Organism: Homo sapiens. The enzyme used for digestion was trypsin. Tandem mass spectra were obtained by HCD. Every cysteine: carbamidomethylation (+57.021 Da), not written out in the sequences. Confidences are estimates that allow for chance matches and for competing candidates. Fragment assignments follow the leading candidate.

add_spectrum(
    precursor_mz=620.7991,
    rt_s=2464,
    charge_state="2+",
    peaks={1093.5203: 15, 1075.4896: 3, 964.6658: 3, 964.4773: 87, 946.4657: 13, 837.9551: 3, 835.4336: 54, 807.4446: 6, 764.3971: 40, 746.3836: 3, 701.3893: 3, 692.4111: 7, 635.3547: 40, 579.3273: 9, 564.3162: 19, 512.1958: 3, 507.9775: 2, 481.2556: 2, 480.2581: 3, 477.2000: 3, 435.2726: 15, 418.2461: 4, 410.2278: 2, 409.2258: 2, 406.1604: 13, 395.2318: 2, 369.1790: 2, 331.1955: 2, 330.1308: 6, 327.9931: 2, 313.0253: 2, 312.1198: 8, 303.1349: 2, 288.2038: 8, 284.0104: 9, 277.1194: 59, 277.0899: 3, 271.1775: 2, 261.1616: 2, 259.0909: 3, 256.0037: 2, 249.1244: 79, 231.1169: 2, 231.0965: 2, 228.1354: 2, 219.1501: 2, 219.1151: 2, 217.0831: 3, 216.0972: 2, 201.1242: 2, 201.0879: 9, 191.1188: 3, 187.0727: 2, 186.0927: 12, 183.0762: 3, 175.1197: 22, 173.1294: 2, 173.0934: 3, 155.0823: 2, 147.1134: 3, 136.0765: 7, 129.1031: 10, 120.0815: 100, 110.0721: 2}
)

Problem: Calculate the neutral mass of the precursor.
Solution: (m/z − 1.00728) × 2 = 1239.584 Da.

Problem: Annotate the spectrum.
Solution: 175.1197 = y1, 288.2038 = y2, 435.2726 = y3, 564.3162 = y4, 635.3547 = y5, 764.3971 = y6, 835.4336 = y7, 964.4773 = y8, 1093.5203 = y9, 277.1194 = b2, 406.1604 = b3, 477.2000 = b4, 271.1775 = y2-NH3, 418.2461 = y3-NH3, 746.3836 = y6-H2O, 946.4657 = y8-H2O, 249.1244 = a2, 173.0934 = int EA-CO, 183.0762 = int EA-H2O, 201.0879 = int EA, 231.0965 = int EE-CO, 259.0909 = int EE, 261.1616 = int FI, 312.1198 = int EEA-H2O, 330.1308 = int EEA, 120.0815 = imm. F

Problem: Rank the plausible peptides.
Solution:
#1 FEEAEAEFIR (prob. 99%)

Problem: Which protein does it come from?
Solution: Intraflagellar transport protein 172 homolog (IFT172, Q9UG01), residues 1158 to 1167.

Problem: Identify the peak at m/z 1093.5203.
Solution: m/z 1093.5203 is identified as y9, representing the last 9 residues (EEAEAEFIR), charge 1+.